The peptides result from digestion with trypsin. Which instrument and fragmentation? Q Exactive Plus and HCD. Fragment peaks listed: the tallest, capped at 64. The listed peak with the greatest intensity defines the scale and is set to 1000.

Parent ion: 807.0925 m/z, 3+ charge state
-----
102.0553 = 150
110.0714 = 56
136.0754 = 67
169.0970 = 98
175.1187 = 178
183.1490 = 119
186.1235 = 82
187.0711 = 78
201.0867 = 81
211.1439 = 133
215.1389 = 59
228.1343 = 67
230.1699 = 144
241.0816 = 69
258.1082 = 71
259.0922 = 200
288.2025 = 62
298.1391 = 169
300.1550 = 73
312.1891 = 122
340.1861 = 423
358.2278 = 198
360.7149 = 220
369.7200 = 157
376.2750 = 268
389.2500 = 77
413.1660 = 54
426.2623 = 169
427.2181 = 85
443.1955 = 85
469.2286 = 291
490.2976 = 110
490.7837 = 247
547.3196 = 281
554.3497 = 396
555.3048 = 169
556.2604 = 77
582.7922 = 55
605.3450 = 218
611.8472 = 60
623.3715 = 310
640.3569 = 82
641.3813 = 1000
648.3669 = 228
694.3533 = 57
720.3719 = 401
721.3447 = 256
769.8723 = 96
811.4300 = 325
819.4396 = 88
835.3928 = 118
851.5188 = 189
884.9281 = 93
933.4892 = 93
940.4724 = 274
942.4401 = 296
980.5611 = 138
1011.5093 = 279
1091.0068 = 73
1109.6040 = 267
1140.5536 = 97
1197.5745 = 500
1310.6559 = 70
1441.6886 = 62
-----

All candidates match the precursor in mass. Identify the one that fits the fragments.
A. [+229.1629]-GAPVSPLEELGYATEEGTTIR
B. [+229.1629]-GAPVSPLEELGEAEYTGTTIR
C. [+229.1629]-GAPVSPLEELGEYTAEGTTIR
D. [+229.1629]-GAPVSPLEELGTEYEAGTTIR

[+229.1629]-GAPVSPLEELGEAEYTGTTIR, labeled B.

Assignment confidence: confident
Matched peaks:
- 175.12: y1
- 288.20: y2
- 389.25: y3
- 490.30: y4
- 547.32: y5
- 648.37: y6
- 811.43: y7
- 940.47: y8
- 1011.51: y9
- 1140.55: y10
- 1197.57: y11
- 1310.66: y12
- 358.23: b2
- 554.35: b4
- 641.38: b5
- 851.52: b7
- 980.56: b8
- 1109.60: b9
- 186.12: y3-H2O^2
- 623.37: b5-H2O
- 169.10: int AP
- 183.15: int PL-CO
- 187.07: int GE
- 201.09: int EA
- 211.14: int PL
- 215.14: int TI
- 241.08: int EE-H2O
- 258.11: int GEA
- 259.09: int EE
- 300.16: int ELG
- 340.19: int PLE
- 427.22: int SPLE
- 469.23: int PLEE
- 102.06: Imm-E
- 136.08: Imm-Y
- 230.17: tag ion